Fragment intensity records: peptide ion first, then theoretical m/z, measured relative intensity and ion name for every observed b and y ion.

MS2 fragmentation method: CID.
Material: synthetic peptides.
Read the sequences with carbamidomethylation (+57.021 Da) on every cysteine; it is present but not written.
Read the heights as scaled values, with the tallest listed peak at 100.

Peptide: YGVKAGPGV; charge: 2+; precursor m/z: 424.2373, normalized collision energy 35
175.108/2 [y2]
221.092/61 [b2]
264.661/2 [y6 2+]
272.160/12 [y3]
314.195/7 [y7 2+]
320.160/29 [b3]
329.182/10 [y4]
337.187/7 [b7 2+]
342.706/1 [y8 2+]
365.698/23 [b8 2+]
400.219/20 [y5]
448.255/6 [b4]
519.293/8 [b5]
528.314/100 [y6]
576.314/12 [b6]
627.382/85 [y7]
673.367/3 [b7]
684.404/66 [y8]
730.388/26 [b8]

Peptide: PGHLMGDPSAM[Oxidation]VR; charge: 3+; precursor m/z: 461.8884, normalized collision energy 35
246.634/1 [y4 2+]
268.636/4 [b5 2+]
274.187/2 [y2]
292.140/2 [b3]
338.676/100 [y6 2+]
354.660/60 [b7 2+]
396.189/5 [y7 2+]
403.187/5 [b8 2+]
405.224/15 [b4]
421.223/5 [y3]
424.700/2 [y8 2+]
446.703/14 [b9 2+]
482.221/4 [b10 2+]
490.220/8 [y9 2+]
492.260/14 [y4]
536.265/5 [b5]
546.762/2 [y10 2+]
555.739/3 [b11 2+]
579.292/15 [y5]
593.286/4 [b6]
605.273/2 [b12 2+]
643.803/1 [y12 2+]
676.345/31 [y6]
708.313/41 [b7]
848.393/4 [y8]

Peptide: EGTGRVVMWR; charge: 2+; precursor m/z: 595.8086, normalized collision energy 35
175.119/6 [y1]
361.198/9 [y2]
492.239/15 [y3]
501.242/6 [b5]
531.287/100 [y9 2+]
591.307/9 [y4]
690.376/18 [y5]
699.378/9 [b7]
830.419/15 [b8]
1016.498/18 [b9]

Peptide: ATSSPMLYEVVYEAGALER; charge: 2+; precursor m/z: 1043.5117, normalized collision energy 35
304.162/5 [y2]
347.156/3 [b4]
417.246/9 [y3]
488.283/20 [y4]
545.304/35 [y5]
616.341/26 [y6]
688.333/8 [b7]
745.384/39 [y7]
851.397/12 [b8]
870.437/33 [y15 2+]
908.447/100 [y8]
957.469/5 [y17 2+]
980.439/3 [b9]
1007.516/56 [y9]
1079.508/11 [b10]
1106.584/20 [y10]
1178.576/12 [b11]
1235.627/29 [y11]
1341.640/8 [b12]
1398.690/39 [y12]
1470.682/11 [b13]
1511.774/8 [y13]
1541.719/14 [b14]
1598.741/5 [b15]
1642.815/3 [y14]
1739.867/12 [y15]

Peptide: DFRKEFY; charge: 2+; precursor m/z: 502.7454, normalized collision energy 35
182.081/6 [y1]
329.150/7 [y2]
338.674/1 [b5 2+]
412.208/23 [b6 2+]
419.204/2 [b3]
445.232/100 [y6 2+]
547.299/3 [b4]
676.341/5 [b5]
823.410/6 [b6]

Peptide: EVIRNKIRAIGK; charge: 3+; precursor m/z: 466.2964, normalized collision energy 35
147.113/4 [y1]
204.134/4 [y2]
229.118/1 [b2]
329.224/6 [y6 2+]
388.255/3 [y4]
393.271/3 [y7 2+]
427.266/4 [b7 2+]
450.293/3 [y8 2+]
505.317/4 [b8 2+]
528.343/6 [y9 2+]
540.835/7 [b9 2+]
544.357/7 [y5]
584.885/22 [y10 2+]
597.378/13 [b10 2+]
612.346/4 [b5]
625.888/100 [b11 2+]
634.420/70 [y11 2+]
657.441/7 [y6]
740.441/1 [b6]

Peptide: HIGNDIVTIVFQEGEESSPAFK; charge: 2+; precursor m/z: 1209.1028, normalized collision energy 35
365.218/1 [y3]
422.215/2 [b4]
462.271/19 [y4]
537.242/12 [b5]
549.303/5 [y5]
605.335/4 [b11 2+]
636.335/13 [y6]
650.326/14 [b6]
678.309/2 [y12 2+]
727.844/1 [y13 2+]
733.886/3 [b13 2+]
749.394/34 [b7]
762.396/2 [b14 2+]
765.378/12 [y7]
826.918/3 [b15 2+]
834.909/2 [y15 2+]
850.442/17 [b8]
884.444/3 [y16 2+]
891.439/3 [b16 2+]
894.420/6 [y8]
934.955/3 [b17 2+]
951.442/39 [y9]
963.526/55 [b9]
978.471/4 [b18 2+]
998.499/2 [y18 2+]
1055.521/3 [y19 2+]
1062.594/88 [b10]
1080.484/31 [y10]
1084.031/3 [y20 2+]
1136.050/7 [b21 2+]
1140.573/5 [y21 2+]
1337.721/27 [b12]
1355.611/95 [y12]
1454.680/100 [y13]
1466.764/28 [b13]
1523.785/4 [b14]
1567.764/37 [y14]
1652.828/14 [b15]
1668.812/66 [y15]
1767.880/32 [y16]
1781.870/14 [b16]
1868.902/9 [b17]
1880.964/23 [y17]
1955.935/15 [b18]
1995.991/5 [y18]

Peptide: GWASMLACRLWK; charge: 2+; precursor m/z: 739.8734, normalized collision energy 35
244.108/10 [b2]
315.145/9 [b3]
333.192/19 [y2]
402.177/5 [b4]
417.226/100 [y6 2+]
446.276/6 [y3]
473.768/6 [y7 2+]
517.239/9 [b9 2+]
533.218/9 [b5]
539.288/10 [y8 2+]
573.781/10 [b10 2+]
582.804/18 [y9 2+]
602.377/17 [y4]
618.323/45 [y10 2+]
646.302/9 [b6]
666.821/23 [b11 2+]
711.363/68 [y11 2+]
717.339/73 [b7]
762.408/27 [y5]
833.445/60 [y6]
877.370/4 [b8]
946.529/41 [y7]
1033.471/19 [b9]
1077.570/18 [y8]
1146.555/53 [b10]
1164.602/18 [y9]
1235.639/14 [y10]
1332.634/30 [b11]

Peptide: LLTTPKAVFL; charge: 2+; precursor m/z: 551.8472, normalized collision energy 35
227.175/18 [b2]
279.170/51 [y2]
328.223/7 [b3]
337.715/2 [y6 2+]
378.239/7 [y3]
412.766/2 [b8 2+]
429.271/15 [b4]
438.763/5 [y8 2+]
449.276/2 [y4]
486.300/72 [b9 2+]
495.305/4 [y9 2+]
526.324/2 [b5]
654.419/1 [b6]
674.424/25 [y6]
725.456/5 [b7]
775.471/13 [y7]
824.524/100 [b8]
876.519/71 [y8]
971.592/83 [b9]
989.603/2 [y9]

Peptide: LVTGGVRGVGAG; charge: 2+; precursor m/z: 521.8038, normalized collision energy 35
204.098/7 [y3]
213.160/22 [b2]
314.207/8 [b3]
342.214/1 [b7 2+]
360.188/5 [y5]
371.229/2 [b4]
415.728/58 [y10 2+]
420.259/2 [b9 2+]
428.250/3 [b5]
448.769/4 [b10 2+]
465.262/4 [y11 2+]
484.288/34 [b11 2+]
516.289/5 [y6]
527.319/2 [b6]
615.357/5 [y7]
672.379/11 [y8]
683.420/9 [b7]
729.400/20 [y9]
740.441/2 [b8]
830.448/100 [y10]
839.510/29 [b9]
896.531/4 [b10]
929.516/1 [y11]

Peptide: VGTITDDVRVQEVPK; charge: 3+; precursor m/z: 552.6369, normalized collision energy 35
343.234/4 [y3]
477.790/100 [y8 2+]
528.788/2 [b10 2+]
535.304/6 [y9 2+]
592.817/8 [y10 2+]
643.341/58 [y11 2+]
699.404/10 [y6]
702.330/4 [b7]
750.407/25 [y13 2+]
778.918/23 [y14 2+]

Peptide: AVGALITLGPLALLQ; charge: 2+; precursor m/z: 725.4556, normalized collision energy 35
260.160/12 [y2]
299.171/7 [b4]
373.245/12 [y3]
412.255/16 [b5]
444.282/3 [y4]
525.340/100 [b6]
626.387/18 [b7]
654.419/16 [y6]
711.440/81 [y7]
739.471/66 [b8]
796.493/19 [b9]
824.524/9 [y8]
925.572/90 [y9]
1006.630/16 [b11]
1038.656/10 [y10]
1077.667/32 [b12]
1151.740/12 [y11]
1190.751/65 [b13]
1303.835/47 [b14]

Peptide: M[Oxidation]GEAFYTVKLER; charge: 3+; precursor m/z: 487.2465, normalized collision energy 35
175.119/5 [y1]
205.064/16 [b2]
273.174/6 [y4 2+]
304.162/3 [y2]
322.708/6 [y5 2+]
334.107/21 [b3]
373.232/19 [y6 2+]
405.144/4 [b4]
417.246/19 [y3]
454.764/78 [y7 2+]
528.298/43 [y8 2+]
545.341/14 [y4]
552.212/2 [b5]
563.816/100 [y9 2+]
628.338/68 [y10 2+]
643.310/2 [b11 2+]
644.409/6 [y5]
656.848/94 [y11 2+]
715.276/1 [b6]
745.457/5 [y6]
908.520/2 [y7]